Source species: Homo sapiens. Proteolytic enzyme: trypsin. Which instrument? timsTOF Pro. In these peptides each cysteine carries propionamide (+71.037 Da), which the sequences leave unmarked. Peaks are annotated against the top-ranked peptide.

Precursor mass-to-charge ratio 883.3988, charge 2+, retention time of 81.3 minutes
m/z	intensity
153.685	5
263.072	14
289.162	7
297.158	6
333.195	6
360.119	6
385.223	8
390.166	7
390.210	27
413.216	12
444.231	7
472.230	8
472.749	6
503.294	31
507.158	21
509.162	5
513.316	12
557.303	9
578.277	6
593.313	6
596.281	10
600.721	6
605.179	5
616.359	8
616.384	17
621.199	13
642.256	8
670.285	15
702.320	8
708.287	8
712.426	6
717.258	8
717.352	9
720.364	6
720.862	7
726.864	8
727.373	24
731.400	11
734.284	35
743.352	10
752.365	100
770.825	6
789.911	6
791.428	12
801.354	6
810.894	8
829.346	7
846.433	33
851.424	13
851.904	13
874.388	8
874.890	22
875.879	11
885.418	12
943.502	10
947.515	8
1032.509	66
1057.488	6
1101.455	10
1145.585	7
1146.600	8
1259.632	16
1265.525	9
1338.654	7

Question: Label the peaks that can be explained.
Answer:
y2+ +NR: 289.162
y3+ +T: 390.210
y4+ +I: 503.294
y5+ +I: 616.384
y6+ +D: 731.400
y7+ +D: 846.433
y8+ +W: 1032.509
y9+ +I: 1145.585
y10+ +N: 1259.632
y12++ +PM[Oxidation]: 752.365
b2+ +M[Oxidation]D: 263.072
b3+ +P: 360.119
b4+ +M[Oxidation]: 507.158
b5+ +N: 621.199
b6+ +I: 734.284
y12-CH4SO++: 720.364
y12-H2O++: 743.352
y13-NH3++: 801.354
b6-CH4SO+: 670.285
b6-NH3+: 717.258
precursor-H2O++: 874.388
precursor-NH3++: 874.890
y12-CH4SO++ isotope: 720.862

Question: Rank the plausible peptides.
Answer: M[Oxidation]DPM[Oxidation]NIWDDIITNR
Probability correct: 99%

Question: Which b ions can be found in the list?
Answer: b2, b3, b4, b5 and b6.